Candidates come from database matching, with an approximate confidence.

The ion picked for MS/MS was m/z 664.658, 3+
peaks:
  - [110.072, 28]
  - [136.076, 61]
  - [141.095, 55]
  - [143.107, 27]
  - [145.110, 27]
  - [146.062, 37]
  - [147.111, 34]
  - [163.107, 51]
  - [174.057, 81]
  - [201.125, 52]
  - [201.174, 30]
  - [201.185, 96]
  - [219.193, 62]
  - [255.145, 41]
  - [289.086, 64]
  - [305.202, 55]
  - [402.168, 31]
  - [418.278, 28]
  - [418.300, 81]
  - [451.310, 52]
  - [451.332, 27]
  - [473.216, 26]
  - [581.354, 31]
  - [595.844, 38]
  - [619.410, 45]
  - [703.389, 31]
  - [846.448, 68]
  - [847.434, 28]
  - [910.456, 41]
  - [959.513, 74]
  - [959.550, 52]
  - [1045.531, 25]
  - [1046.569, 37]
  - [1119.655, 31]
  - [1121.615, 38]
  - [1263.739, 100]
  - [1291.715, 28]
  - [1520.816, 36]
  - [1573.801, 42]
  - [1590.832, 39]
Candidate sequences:
  [+42.0106]-MDLANNTAGASERPAK[+304.2054]	very strong
Formula: C75[13C]7H138N25[15N]O29S; Monoisotopic mass: 1991.0049 Da; Share of listed intensity explained: 28%; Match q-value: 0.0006; Order not fixed by the main ion series: A4-N5, G9-R13, P14-A15
Identified fragments: 146.062 -> a1, 174.057 -> b1, 289.086 -> b2, 402.168 -> b3, 451.310 -> y1, 595.844 -> y9++, 619.410 -> y3, 703.389 -> y11++, 1119.655 -> y8, 1291.715 -> y10, 1573.801 -> y13-NH3, 1590.832 -> y13

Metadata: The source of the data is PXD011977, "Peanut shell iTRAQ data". Sample from Arachis hypogaea. The sample: run type: fraction series; material: shell; extract: high-pH reversed-phase peptide fraction; itraq channels: mixed treatment conditions. enzyme=trypsin. MS/MS acquired on TripleTOF 5600.